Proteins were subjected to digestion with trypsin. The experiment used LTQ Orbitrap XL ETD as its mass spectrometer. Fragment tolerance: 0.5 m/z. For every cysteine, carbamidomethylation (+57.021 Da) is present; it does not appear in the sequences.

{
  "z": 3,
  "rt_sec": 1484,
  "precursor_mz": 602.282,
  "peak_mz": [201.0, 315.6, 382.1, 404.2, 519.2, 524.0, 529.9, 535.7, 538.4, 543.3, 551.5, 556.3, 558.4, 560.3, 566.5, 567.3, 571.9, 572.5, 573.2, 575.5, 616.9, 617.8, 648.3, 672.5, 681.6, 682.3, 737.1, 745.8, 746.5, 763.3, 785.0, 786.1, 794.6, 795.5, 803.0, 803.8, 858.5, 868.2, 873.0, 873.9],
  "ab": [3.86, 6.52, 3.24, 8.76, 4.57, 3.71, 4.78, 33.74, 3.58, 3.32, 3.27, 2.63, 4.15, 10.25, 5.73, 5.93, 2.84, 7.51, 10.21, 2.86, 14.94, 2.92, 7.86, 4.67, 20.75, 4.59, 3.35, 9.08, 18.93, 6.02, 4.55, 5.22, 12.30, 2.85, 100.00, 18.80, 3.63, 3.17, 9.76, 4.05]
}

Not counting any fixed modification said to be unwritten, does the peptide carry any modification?
Modifications to report: none.

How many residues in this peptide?
Peptide length = 15 residues.

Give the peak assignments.
404.2 (y3), 519.2 (y4), 648.3 (y5), 763.3 (y6), 382.1 (y6++), 560.3 (y9++), 616.9 (y10++), 681.6 (y11++), 745.8 (y12++), 803.0 (y13++), 535.7 (y13+++), 201.0 (b2), 573.2 (b5)

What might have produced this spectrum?
AENEELRAEDEDKTR
Confidence in the match: 0.99

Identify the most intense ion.
The peak at m/z 803.0 comes from y13++, that is, the last 13 residues (NEELRAEDEDKTR), charge 2+.

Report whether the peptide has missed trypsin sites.
Missed cleavages: 2; C-terminal to R7 and K13.